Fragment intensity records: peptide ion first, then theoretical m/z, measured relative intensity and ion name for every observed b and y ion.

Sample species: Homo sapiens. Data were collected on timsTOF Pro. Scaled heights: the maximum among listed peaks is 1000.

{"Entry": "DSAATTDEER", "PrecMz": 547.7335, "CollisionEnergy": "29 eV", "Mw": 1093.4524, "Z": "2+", "mzs": [920.348, 892.401, 821.364, 750.326, 649.279, 548.231, 446.188], "intensities": [488, 440, 696, 144, 816, 312, 1000], "ion": ["b9", "y8", "y7", "y6", "y5", "y4", "b5"]}

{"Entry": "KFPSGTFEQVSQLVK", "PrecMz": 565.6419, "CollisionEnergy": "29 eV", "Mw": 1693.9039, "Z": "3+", "mzs": [1336.653, 1022.494, 930.525, 894.436, 801.483, 765.393, 710.378, 673.424, 618.335, 618.325, 574.356, 517.277, 487.324, 373.223, 359.265], "intensities": [92, 444, 353, 449, 314, 319, 435, 894, 324, 435, 1000, 353, 295, 338, 580], "ion": ["b12", "b9", "y8", "b8", "y7", "b7", "y13^2+", "y6", "y11^2+", "b6", "y5", "b5", "y4", "b3", "y3"]}

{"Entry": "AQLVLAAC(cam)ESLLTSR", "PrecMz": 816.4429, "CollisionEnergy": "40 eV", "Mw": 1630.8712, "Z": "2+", "mzs": [1432.783, 1319.699, 1220.630, 1156.603, 1107.546, 1036.509, 965.472, 956.487, 827.444, 805.441, 676.399, 667.414, 596.377, 525.340, 476.283, 412.255, 363.199, 313.187, 262.151, 200.103], "intensities": [250, 326, 473, 299, 1000, 933, 384, 322, 281, 679, 844, 433, 554, 228, 384, 835, 464, 669, 634, 612], "ion": ["y13", "y12", "y11", "b11", "y10", "y9", "y8", "b9", "b8", "y7", "y6", "b7", "b6", "b5", "y4", "b4", "y3", "b3", "y2", "b2"]}

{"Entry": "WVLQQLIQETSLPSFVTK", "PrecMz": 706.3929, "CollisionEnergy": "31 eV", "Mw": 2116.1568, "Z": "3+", "mzs": [1536.842, 1236.647, 1108.589, 1009.583, 979.546, 881.524, 878.498, 791.466, 768.440, 678.382, 675.369, 655.356, 248.160], "intensities": [42, 617, 1000, 285, 360, 561, 178, 355, 388, 729, 458, 327, 593], "ion": ["b13", "y11", "y10", "b8", "y9", "b7", "y8", "y7", "b6", "y6", "y12^2+", "b5", "y2"]}

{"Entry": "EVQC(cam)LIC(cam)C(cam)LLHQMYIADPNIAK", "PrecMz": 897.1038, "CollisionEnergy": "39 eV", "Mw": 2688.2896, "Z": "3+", "mzs": [1236.581, 1167.067, 1135.582, 1087.052, 1030.510, 973.968, 893.953, 841.478, 777.865, 757.395, 743.376, 728.394, 700.853, 632.324, 630.292, 542.330, 357.177], "intensities": [432, 445, 206, 942, 471, 458, 516, 787, 1000, 374, 426, 258, 284, 884, 781, 652, 406], "ion": ["b20^2+", "y19^2+", "y10", "y18^2+", "y17^2+", "y16^2+", "y15^2+", "y8", "b12^2+", "y13^2+", "b6", "y7", "y12^2+", "y11^2+", "b5", "y5", "b3"]}

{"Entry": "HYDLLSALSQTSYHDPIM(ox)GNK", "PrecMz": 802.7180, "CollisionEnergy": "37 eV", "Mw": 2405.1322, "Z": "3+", "mzs": [1278.578, 1135.044, 1090.499, 1053.512, 1044.988, 1000.510, 971.471, 927.435, 913.478, 882.915, 866.402, 808.889, 803.880, 800.394, 790.376, 747.338, 703.822, 675.349, 642.325, 639.793, 578.297, 545.753, 529.241, 465.213, 464.221, 457.243, 301.130], "intensities": [453, 541, 761, 906, 604, 126, 528, 478, 729, 1000, 629, 346, 396, 509, 516, 623, 862, 503, 428, 667, 396, 591, 371, 497, 490, 698, 484], "ion": ["y11", "y20^2+", "y9", "y19^2+", "b18^2+", "b9", "b17^2+", "y8", "b8", "y16^2+", "b15^2+", "b14^2+", "y14^2+", "b7", "y7", "y13^2+", "y12^2+", "y6", "b5", "y11^2+", "y5", "y9^2+", "b4", "y4", "y8^2+", "b8^2+", "b2"]}

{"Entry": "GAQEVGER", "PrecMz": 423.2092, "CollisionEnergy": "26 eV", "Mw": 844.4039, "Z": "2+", "mzs": [717.353, 589.294, 542.257, 485.235, 460.251, 386.167, 361.183, 304.162], "intensities": [698, 1000, 198, 512, 484, 395, 492, 637], "ion": ["y6", "y5", "b6", "b5", "y4", "b4", "y3", "y2"]}

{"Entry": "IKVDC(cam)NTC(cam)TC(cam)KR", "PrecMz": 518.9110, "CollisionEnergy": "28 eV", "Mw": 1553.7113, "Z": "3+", "mzs": [1099.444, 939.414, 825.371, 724.323, 721.321, 657.273, 607.739, 564.292, 550.226, 470.210], "intensities": [285, 312, 326, 667, 514, 576, 1000, 583, 833, 694], "ion": ["y8", "y7", "y6", "y5", "y11^2+", "y10^2+", "y9^2+", "y4", "y8^2+", "y7^2+"]}

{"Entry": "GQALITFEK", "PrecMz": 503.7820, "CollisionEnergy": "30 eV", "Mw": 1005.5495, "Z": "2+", "mzs": [821.477, 750.440, 637.356, 524.271, 423.224, 276.155], "intensities": [410, 1000, 607, 718, 154, 744], "ion": ["y7", "y6", "y5", "y4", "y3", "y2"]}